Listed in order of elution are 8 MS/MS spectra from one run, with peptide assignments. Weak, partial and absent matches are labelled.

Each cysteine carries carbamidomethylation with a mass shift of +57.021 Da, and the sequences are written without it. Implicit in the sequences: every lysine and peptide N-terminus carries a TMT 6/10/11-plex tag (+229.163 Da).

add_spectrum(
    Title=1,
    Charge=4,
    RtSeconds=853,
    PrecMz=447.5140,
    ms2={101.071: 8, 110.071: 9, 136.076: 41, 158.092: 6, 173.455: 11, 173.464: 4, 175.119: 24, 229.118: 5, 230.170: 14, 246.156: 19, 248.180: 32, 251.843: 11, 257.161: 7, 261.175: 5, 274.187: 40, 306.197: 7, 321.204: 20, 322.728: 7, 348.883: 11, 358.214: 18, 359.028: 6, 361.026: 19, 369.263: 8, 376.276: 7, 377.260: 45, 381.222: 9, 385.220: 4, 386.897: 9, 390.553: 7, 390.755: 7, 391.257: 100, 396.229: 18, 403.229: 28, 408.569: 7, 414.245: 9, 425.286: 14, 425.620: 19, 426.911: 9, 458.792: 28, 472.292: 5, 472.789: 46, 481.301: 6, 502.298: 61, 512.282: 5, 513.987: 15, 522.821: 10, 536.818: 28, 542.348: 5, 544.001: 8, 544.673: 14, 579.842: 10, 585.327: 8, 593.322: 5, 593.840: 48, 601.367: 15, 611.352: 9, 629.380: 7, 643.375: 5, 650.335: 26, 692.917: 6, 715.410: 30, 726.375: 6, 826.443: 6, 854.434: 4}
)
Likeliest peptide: KGHYQNVVEVR
Estimated confidence: 0.99
Bond coverage: 9 of 10; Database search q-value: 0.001; Source protein: Semenogelin-1 (SEMG1, P04279); Position in protein: 217-227; Organism: Homo sapiens; Measured neutral mass: 1786.027 Da
Assigned peaks: 175.119 y1, 274.187 y2, 403.229 y3, 502.298 y4, 601.367 y5, 715.410 y6, 322.728 b2++, 391.257 b3++, 261.175 b3+++, 472.789 b4++, 536.818 b5++, 593.840 b6++, 396.229 b6+++, 643.375 b7++, 158.092 y1-NH3, 257.161 y2-NH3, 385.220 y3-H2O, 826.443 y7-NH3, 585.327 b6-NH3++, 229.118 int(VE), 101.071 imm. Q, 110.071 imm. H, 136.076 imm. Y, 230.170 intact tag

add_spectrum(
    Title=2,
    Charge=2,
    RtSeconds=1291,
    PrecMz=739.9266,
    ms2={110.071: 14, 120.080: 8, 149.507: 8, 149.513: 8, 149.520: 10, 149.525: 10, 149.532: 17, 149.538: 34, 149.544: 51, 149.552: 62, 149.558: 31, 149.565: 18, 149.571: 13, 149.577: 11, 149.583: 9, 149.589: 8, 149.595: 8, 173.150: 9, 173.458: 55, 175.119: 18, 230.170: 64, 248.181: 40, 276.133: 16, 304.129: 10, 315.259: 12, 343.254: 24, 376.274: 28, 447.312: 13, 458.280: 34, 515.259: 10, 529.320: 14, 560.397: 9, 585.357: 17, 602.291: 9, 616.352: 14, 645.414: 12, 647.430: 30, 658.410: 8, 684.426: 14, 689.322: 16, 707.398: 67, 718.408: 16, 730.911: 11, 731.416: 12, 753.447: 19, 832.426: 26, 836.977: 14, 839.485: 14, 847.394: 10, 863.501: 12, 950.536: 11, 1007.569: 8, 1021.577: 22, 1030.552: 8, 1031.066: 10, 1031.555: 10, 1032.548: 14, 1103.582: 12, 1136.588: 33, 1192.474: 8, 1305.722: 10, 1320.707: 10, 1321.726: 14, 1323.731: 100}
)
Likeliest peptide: IN[+0.9840]ASTDSLAK
Estimated confidence: 0.99
Bond coverage: 8 of 9; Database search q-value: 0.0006; Source protein: A-kinase anchor protein 4 (AKAP4, Q5JQC9); Position in protein: 533-542; Organism: Homo sapiens; Measured neutral mass: 1477.839 Da
Assigned peaks: 376.274 y1, 447.312 y2, 560.397 y3, 647.430 y4, 863.501 y6, 950.536 y7, 1021.577 y8, 1136.588 y9, 343.254 b1, 458.280 b2, 529.320 b3, 616.352 b4, 832.426 b6, 1032.548 b8, 1103.582 b9, 315.259 a1, 731.416 precursor-NH3++, 230.170 intact tag

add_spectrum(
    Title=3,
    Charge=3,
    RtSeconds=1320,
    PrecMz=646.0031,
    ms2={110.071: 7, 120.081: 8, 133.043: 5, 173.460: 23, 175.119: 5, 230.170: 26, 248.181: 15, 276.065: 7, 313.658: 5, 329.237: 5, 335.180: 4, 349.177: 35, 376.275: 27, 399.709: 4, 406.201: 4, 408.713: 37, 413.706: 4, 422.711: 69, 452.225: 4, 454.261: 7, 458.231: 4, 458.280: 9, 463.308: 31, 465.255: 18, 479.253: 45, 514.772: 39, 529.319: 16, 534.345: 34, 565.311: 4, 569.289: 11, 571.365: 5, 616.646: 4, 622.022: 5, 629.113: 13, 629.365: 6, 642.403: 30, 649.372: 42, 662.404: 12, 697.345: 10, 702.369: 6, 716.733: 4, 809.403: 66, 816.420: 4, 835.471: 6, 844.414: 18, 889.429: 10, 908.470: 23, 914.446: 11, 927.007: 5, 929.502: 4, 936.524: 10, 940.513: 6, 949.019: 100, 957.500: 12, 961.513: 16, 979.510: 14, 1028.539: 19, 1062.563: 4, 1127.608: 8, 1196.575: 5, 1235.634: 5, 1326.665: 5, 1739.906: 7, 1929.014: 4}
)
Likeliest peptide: SHDGAFLAVCDASK
Estimated confidence: 0.99
Bond coverage: 12 of 13; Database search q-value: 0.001; Source protein: WD repeat-containing protein 1 (WDR1, O75083); Position in protein: 498-511; Organism: Homo sapiens; Measured neutral mass: 1934.987 Da
Assigned peaks: 376.275 y1, 463.308 y2, 534.345 y3, 649.372 y4, 809.403 y5, 908.470 y6, 979.510 y7, 454.261 b2, 569.289 b3, 313.658 b4++, 697.345 b5, 349.177 b5++, 844.414 b6, 422.711 b6++, 957.500 b7, 479.253 b7++, 1028.539 b8, 514.772 b8++, 1127.608 b9, 413.706 b6-H2O++, 816.420 a6, 929.502 a7, 276.065 int(CD), 110.071 imm. H, 120.081 imm. F, 133.043 imm. C(cam), 230.170 intact tag

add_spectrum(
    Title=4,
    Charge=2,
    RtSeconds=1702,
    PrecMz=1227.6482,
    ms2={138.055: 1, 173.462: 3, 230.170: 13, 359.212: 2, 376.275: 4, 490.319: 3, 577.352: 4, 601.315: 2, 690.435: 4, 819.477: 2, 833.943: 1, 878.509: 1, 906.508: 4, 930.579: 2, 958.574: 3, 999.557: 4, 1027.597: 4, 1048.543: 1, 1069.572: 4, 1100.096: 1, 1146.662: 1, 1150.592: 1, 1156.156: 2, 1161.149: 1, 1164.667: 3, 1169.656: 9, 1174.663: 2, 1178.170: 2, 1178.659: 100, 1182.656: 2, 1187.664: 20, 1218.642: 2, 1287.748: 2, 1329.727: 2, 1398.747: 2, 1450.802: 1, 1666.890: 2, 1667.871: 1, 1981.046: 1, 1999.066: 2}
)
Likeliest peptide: EGGQKS[+79.9663]FLYSELSNK
Estimated confidence: 0.99
Bond coverage: 12 of 14; Source protein: A-kinase anchor protein 4 (AKAP4, Q5JQC9); Position in protein: 295-309; Organism: Homo sapiens; Measured neutral mass: 2453.282 Da
Assigned peaks: 376.275 y1, 490.319 y2, 577.352 y3, 690.435 y4, 819.477 y5, 906.508 y6, 1069.572 y7, 1182.656 y8, 1329.727 y9, 1048.543 y14++, 359.212 b1, 601.315 b4, 958.574 b5, 1398.747 y10-H3PO4, 878.509 y11-H3PO4++, 999.557 y14-H3PO4++, 1027.597 b6-H3PO4, 1174.663 b7-H3PO4, 1287.748 b8-H3PO4, 1450.802 b9-H3PO4, 1666.890 b11-H3PO4, 833.943 b11-H3PO4++, 1981.046 b14-H3PO4, 930.579 a5, 1178.659 precursor-H3PO4++, 1218.642 precursor-H2O++, 230.170 intact tag

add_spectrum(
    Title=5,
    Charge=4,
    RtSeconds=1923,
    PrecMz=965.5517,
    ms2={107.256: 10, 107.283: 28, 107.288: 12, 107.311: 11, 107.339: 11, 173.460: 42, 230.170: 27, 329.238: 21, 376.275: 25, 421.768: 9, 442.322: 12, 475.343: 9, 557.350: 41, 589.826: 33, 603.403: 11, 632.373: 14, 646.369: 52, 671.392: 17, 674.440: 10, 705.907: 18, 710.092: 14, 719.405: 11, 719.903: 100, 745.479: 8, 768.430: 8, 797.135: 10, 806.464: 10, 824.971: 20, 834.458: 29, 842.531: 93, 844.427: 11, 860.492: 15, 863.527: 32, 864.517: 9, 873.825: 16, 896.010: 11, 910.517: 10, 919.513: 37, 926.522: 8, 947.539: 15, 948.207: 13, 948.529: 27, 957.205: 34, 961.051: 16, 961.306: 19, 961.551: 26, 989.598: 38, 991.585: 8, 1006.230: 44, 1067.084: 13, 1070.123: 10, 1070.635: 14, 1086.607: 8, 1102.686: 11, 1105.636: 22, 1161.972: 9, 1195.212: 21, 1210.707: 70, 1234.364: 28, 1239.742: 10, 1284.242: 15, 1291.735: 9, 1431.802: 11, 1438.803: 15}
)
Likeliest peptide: DFAEKELFPIAAQVDKEHLFPAAQVK selected as M+1
Estimated confidence: 0.99
Bond coverage: 17 of 25; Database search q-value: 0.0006; Source protein: Short-chain specific acyl-CoA dehydrogenase, mitochondrial (ACADS, P16219); Position in protein: 47-72; Organism: Homo sapiens; Measured neutral mass: 3858.178 Da (M+1 peak)
Assigned peaks: 376.275 y1, 475.343 y2, 603.403 y3, 674.440 y4, 745.479 y5, 842.531 y6, 421.768 y6++, 989.598 y7, 1102.686 y8, 1239.742 y9, 863.527 y11++, 1070.123 y15++, 1105.636 y16++, 1210.707 y18++, 1284.242 y19++, 589.826 b6++, 1291.735 b7, 646.369 b7++, 1438.803 b8, 719.903 b8++, 768.430 b9++, 824.971 b10++, 860.492 b11++, 896.010 b12++, 1067.084 b15++, 873.825 b17+++, 919.513 b18+++, 957.205 b19+++, 1006.230 b20+++, 961.051 precursor-NH3++++, 230.170 intact tag, 961.306 precursor-NH3++++ isotope, 961.551 precursor-NH3++++ 2nd isotope

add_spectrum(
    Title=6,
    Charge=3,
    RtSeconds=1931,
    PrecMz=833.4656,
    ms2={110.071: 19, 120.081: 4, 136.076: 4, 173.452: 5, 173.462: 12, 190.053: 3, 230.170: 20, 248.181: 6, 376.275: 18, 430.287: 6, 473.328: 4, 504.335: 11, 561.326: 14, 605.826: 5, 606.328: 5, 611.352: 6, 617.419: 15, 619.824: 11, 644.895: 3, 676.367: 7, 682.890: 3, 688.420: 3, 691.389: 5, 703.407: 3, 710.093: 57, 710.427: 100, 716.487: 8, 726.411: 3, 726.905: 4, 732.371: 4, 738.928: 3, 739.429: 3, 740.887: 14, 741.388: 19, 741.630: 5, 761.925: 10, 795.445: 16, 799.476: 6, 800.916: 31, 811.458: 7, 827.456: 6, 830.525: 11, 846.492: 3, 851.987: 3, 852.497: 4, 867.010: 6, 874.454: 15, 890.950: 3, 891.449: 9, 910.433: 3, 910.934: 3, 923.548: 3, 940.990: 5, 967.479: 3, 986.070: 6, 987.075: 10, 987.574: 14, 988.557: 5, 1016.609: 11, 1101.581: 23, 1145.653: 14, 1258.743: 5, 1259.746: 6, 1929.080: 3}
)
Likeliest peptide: SLMPSEINHLEWNVLQK selected as M+2
Estimated confidence: 0.99
Bond coverage: 12 of 16; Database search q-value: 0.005; Measured neutral mass: 2497.375 Da (M+2 peak)
Assigned peaks: 376.275 y1, 504.335 y2, 617.419 y3, 716.487 y4, 830.525 y5, 1016.609 y6, 1145.653 y7, 1258.743 y8, 430.287 b2, 561.326 b3, 874.454 b6, 1101.581 b8, 619.824 b9++, 676.367 b10++, 740.887 b11++, 890.950 b13++, 732.371 b11-NH3++, 110.071 imm. H, 230.170 intact tag, 741.388 b11++ isotope, 891.449 b13++ isotope, 1259.746 y8 isotope

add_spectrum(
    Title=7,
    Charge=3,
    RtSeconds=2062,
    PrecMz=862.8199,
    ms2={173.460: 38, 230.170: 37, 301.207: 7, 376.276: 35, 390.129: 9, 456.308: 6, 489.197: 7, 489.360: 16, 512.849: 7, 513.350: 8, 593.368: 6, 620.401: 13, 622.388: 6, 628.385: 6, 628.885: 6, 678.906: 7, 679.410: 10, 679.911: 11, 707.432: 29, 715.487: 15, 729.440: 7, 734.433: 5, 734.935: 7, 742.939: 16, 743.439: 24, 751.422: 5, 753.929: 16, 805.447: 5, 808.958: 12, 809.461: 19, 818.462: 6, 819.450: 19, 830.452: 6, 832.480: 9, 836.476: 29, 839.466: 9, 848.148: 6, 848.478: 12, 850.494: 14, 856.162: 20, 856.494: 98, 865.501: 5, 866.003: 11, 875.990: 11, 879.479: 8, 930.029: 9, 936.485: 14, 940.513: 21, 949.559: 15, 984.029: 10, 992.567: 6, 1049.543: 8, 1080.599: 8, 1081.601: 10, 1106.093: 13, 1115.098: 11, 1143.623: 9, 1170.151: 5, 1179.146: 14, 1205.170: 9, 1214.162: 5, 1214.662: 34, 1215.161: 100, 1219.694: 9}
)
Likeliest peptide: not identified
Measured neutral mass: 2585.438 Da

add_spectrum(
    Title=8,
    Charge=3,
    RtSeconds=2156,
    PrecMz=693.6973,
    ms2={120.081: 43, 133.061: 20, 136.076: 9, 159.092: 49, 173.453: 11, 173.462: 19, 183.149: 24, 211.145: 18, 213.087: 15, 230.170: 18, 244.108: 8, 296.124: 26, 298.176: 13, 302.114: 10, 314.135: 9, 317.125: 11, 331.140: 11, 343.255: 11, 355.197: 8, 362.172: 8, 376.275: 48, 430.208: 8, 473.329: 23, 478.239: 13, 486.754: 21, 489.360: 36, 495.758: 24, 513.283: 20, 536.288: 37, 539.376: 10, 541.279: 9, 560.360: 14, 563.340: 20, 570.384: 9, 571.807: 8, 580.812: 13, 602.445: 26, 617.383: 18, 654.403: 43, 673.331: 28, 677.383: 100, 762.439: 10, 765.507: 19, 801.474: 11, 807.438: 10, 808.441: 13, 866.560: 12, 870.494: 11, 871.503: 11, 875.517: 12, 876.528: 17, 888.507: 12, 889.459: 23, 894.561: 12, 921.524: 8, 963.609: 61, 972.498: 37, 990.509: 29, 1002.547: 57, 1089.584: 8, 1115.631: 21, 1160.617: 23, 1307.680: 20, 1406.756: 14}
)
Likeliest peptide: IGYNPDTVAFVPISGWN
Estimated confidence: 0.99
Bond coverage: 10 of 16; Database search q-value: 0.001; Measured neutral mass: 2078.070 Da
Assigned peaks: 133.061 y1, 673.331 y6, 343.255 b1, 563.340 b3, 677.383 b4, 889.459 b6, 990.509 b7, 1089.584 b8, 1160.617 b9, 1307.680 b10, 1406.756 b11, 302.114 y2-NH3, 972.498 b7-H2O, 296.124 int(PDT-H2O), 298.176 int(PIS), 314.135 int(PDT), 331.140 int(SGW), 355.197 int(PISG), 541.279 int(PISGW), 120.081 imm. F, 136.076 imm. Y, 159.092 imm. W, 230.170 intact tag

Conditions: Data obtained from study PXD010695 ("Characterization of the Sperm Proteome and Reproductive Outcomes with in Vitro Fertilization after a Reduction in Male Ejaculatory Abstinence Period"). Organism(s): Homo sapiens. Digestion of the proteins employed trypsin. Instrument: Orbitrap Fusion (fragmentation by HCD).